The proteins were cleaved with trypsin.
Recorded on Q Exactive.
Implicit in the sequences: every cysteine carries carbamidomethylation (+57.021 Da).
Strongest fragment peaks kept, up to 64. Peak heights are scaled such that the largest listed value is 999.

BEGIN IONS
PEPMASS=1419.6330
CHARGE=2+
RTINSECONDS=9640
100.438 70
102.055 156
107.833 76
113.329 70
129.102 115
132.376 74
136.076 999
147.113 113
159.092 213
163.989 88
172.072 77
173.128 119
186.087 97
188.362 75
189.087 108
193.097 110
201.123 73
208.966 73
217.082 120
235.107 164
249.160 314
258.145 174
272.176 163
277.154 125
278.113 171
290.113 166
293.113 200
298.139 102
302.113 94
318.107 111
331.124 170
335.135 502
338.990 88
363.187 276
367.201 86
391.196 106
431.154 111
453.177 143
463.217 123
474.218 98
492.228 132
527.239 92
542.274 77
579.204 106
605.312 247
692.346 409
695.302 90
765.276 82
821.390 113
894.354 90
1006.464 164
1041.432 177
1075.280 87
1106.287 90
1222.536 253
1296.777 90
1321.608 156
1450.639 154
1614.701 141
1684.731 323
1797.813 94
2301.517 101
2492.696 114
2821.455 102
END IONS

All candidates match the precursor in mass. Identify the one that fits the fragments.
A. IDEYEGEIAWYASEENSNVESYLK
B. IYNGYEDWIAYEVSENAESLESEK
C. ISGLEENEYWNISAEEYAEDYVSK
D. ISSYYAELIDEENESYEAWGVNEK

IYNGYEDWIAYEVSENAESLESEK, choice B.

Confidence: 99%
Peak labels: y_1 = 147.11, y_3 = 363.19, y_4 = 492.23, y_5 = 605.31, y_6 = 692.35, y_7 = 821.39, y_9 = 1006.46, y_11 = 1222.54, y_12 = 1321.61, y_13 = 1450.64, y_15 = 1684.73, y_16 = 1797.81, b_2 = 277.15, b_3 = 391.20, b_8 = 1041.43, y_1-H2O = 129.10, y_2-H2O = 258.15, y_4-H2O = 474.22, a_2 = 249.16, int(NG) = 172.07, int(SL-CO) = 173.13, int(NA) = 186.09, int(SE-CO) = 189.09, int(SL) = 201.12, int(SE) = 217.08, int(AY) = 235.11, int(YN) = 278.11, int(YE) = 293.11, int(DW) = 302.11, int(SEN) = 331.12, int(YNG) = 335.14, int(EDW) = 431.15, int(AYEV) = 463.22, E immonium = 102.06, Y immonium = 136.08, W immonium = 159.09